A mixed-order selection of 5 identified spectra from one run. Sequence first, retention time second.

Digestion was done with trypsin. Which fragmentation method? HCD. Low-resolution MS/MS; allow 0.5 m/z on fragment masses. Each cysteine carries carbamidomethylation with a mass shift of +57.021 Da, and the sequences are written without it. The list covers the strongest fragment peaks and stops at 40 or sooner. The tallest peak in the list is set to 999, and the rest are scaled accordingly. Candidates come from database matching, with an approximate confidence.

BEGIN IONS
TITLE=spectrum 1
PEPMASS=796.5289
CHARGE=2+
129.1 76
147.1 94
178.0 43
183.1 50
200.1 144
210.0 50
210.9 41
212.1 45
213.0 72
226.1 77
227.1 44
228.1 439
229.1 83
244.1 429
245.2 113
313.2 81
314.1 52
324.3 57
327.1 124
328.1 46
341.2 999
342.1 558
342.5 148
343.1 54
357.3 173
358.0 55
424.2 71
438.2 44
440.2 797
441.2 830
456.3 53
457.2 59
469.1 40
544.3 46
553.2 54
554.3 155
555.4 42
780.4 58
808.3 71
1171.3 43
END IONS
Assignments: y1 +K at 147.1, y2 +P at 244.1, y4 +LV at 456.3, b3 +KLV at 341.2, b7 at 780.4, y1-H2O at 129.1, y2-H2O at 226.1, y4-H2O at 438.2, y5-NH3 at 554.3, b3-NH3 at 324.3, a3 at 313.2, y5-NH3 iso1 at 555.4
Assignment: KLVLVLNKIDLVPK (confidence 98%)
Elution time: 49.0 minutes

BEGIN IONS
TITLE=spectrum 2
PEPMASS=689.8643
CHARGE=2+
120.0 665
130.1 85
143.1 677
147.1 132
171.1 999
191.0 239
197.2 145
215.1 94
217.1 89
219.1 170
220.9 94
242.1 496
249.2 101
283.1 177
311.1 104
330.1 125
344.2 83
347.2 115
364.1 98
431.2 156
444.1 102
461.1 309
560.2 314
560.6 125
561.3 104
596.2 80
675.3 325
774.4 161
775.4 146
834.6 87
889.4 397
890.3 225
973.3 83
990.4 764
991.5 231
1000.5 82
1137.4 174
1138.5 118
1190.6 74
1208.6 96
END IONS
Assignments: y1 +K at 147.1, y3 +SI at 347.2, y4 +N at 461.1, y5 +V at 560.2, y6 +D at 675.3, y7 +V at 774.4, y8 +D at 889.4, y9 +T at 990.4, y10 +F at 1137.4, y11 +A at 1208.6, b2 +GL at 171.1, b3 +A at 242.1, y1-NH3 at 130.1, y3-NH3 at 330.1, y4-NH3 at 444.1, y11-H2O at 1190.6, a2 at 143.1, F immonium at 120.0, y8 iso1 at 890.3, y9 iso1 at 991.5, y10 iso1 at 1138.5
Assignment: GLAFTDVDVNSIK (confidence 99%)
Elution time: 60.5 minutes

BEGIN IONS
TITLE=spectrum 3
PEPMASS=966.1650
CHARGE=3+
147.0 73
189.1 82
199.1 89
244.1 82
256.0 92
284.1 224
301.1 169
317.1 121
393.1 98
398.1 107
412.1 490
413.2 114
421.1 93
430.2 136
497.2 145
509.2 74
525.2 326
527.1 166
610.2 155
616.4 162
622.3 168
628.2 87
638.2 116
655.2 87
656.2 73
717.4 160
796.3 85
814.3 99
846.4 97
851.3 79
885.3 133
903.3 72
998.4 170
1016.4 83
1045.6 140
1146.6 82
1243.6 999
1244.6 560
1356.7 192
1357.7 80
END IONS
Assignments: y1 +K at 147.0, y3 +GL at 317.1, y4 +L at 430.2, y5 +W at 616.4, y6 +T at 717.4, y7 +E at 846.4, y9 +AQ at 1045.6, y10 +T at 1146.6, y11 +P at 1243.6, y11²⁺ at 622.3, y12 +I at 1356.7, b4 at 421.1, b6 +YA at 655.2, b8 +FT at 903.3, b9 +L at 1016.4, y4-H2O at 412.1, b2-H2O at 199.1, b3-H2O at 256.0, b6-NH3 at 638.2, b8-H2O at 885.3, b9-H2O at 998.4, a2 at 189.1, a4 at 393.1, y4-H2O iso1 at 413.2, y11 iso1 at 1244.6, y12 iso1 at 1357.7
Assignment: DTGFYAFTLPADQIIPTAQETWLGLK (confidence 99%)
Elution time: 101.0 minutes

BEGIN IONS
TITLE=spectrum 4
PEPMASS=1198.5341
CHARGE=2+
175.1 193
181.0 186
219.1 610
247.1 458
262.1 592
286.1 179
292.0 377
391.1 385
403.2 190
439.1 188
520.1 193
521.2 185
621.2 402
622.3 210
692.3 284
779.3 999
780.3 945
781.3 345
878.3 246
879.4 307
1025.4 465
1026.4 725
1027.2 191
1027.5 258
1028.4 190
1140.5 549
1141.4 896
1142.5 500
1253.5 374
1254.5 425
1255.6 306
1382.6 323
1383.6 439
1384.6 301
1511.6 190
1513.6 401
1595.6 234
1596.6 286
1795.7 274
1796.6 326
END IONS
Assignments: y1 +R at 175.1, y2 +S at 262.1, y3 +E at 391.1, y4 +E at 520.1, y5 +T at 621.2, y6 +A at 692.3, y7 +S at 779.3, y8 +V at 878.3, y9 +F at 1025.4, y10 +D at 1140.5, y11 +L at 1253.5, y12 +E at 1382.6, y13 +E at 1511.6, b2 +VF at 247.1, a2 at 219.1, y5 iso1 at 622.3
Assignment: VFYQAEM(ox)EELDFVSATEESR (confidence 99%)
Elution time: 67.6 minutes

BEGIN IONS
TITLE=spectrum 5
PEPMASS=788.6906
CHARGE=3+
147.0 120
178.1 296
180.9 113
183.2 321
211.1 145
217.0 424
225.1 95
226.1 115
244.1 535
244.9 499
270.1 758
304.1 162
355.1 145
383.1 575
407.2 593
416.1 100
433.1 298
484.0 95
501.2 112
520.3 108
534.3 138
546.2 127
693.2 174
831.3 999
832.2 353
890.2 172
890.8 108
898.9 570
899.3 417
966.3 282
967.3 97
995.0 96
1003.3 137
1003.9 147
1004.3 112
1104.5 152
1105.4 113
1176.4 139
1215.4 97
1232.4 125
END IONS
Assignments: y2 +ER at 304.1, y3 +E at 433.1, y4 +T at 534.3, y7 +PAE at 831.3, y9 +GD at 1003.3, y10 +T at 1104.5, y11 +Q at 1232.4, y16²⁺ at 898.9, y18²⁺ +PL at 1003.9, b18²⁺ at 966.3, y11-NH3 at 1215.4, y18-H2O²⁺ at 995.0, a2 at 217.0, y3-NH3 or y7²⁺ at 416.1, y7 iso1 at 832.2, y10 iso1 at 1105.4
Assignment: DELPLPESNHQTGDPAETEER (confidence 99%)
Elution time: 41.7 minutes